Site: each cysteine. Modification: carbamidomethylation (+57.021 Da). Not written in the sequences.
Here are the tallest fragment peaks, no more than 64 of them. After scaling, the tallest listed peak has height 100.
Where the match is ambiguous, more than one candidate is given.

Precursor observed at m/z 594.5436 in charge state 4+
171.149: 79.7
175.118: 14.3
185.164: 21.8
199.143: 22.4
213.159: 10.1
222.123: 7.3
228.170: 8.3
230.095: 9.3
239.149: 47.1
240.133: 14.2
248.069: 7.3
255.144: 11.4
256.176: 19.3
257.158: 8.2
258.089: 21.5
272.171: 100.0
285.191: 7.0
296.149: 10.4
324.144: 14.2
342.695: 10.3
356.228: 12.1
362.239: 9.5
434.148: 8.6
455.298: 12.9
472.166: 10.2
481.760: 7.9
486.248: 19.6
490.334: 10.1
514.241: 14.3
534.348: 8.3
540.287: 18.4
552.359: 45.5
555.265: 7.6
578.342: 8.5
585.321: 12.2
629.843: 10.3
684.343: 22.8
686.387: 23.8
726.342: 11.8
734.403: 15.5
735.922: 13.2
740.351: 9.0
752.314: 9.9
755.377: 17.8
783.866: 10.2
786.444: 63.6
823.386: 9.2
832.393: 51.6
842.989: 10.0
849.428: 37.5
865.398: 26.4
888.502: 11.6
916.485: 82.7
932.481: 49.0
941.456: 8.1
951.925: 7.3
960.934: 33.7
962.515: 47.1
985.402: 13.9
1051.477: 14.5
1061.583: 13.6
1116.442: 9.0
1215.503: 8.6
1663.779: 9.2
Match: VVKQPCPSDGDMVIDEDKSKK (0.99)
Modified residues: only the fixed ones | Elemental formula: C99H167N27O36S2 | Precursor mass error: -2.3 ppm | Intensity explained: 35% | Bond coverage: 11 of 20 | Taxon: Mus musculus
Ions assigned:
a2+: 171.149
b2+: 199.143
internal VKQ: 356.228
y3+: 362.239
b4+: 455.298
internal PSDGD: 472.166
y8++: 481.760
y4+: 490.334
internal KQPC: 514.241
y15+++: 555.265
y19+++: 726.342
y6+: 734.403
y13++: 740.351
y14++: 783.866
y15-H2O++: 823.386
y15++: 832.393
y7+: 849.428
y17-H2O++: 951.925
y17++: 960.934
y8+: 962.515
b10-NH3+: 1051.477
y9+: 1061.583
y15+: 1663.779

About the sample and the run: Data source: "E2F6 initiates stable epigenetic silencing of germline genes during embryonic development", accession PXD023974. The origin of the sample is Mus musculus. Sample conditions: strain: E14TG2a embryonic stem cells; material: nuclear extract; genotype: control (no tagged E2F6); treatment: anti-HA immunoprecipitation. Source instrument: Q Exactive Plus.